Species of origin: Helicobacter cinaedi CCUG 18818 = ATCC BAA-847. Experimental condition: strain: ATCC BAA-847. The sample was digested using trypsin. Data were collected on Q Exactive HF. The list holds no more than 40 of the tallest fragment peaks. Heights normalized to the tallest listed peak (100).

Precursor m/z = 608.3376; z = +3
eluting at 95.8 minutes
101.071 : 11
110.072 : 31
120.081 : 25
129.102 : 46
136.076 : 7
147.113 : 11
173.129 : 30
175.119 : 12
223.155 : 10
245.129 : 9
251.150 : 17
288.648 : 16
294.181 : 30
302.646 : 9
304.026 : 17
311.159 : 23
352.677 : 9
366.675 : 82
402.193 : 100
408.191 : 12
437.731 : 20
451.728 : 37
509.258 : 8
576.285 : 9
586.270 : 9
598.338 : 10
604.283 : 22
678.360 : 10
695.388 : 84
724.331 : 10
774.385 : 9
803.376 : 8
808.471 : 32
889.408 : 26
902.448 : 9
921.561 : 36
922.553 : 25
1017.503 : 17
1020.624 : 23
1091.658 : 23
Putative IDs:
1. HLESHQAVILPFYIR (0.99)
Elemental formula: C86H131N23O21 | Calculated mass: 1821.9890 Da | Bonds covered: 9 of 14 | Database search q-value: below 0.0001 | Neutral mass: 1821.991 Da | Order taken from the database: H1-L2, E3-H5, F12-I14
Ion assignments: 402.19 b7²⁺; 695.39 y5; 366.68 b6²⁺; 451.73 b8²⁺; 921.56 y7; 808.47 y6; 110.07 imm H; 120.08 imm F; 1091.66 y9; 1020.62 y8; 604.28 b5; 251.15 b2; 408.19 internal PFY; 175.12 y1; 101.07 imm Q; 223.16 a2; 678.36 y5-NH3; 598.34 y4; 245.13 internal PF; 902.45 b8; 576.29 a5; 586.27 b5-H2O; 302.65 b5²⁺; 803.38 b7; 136.08 imm Y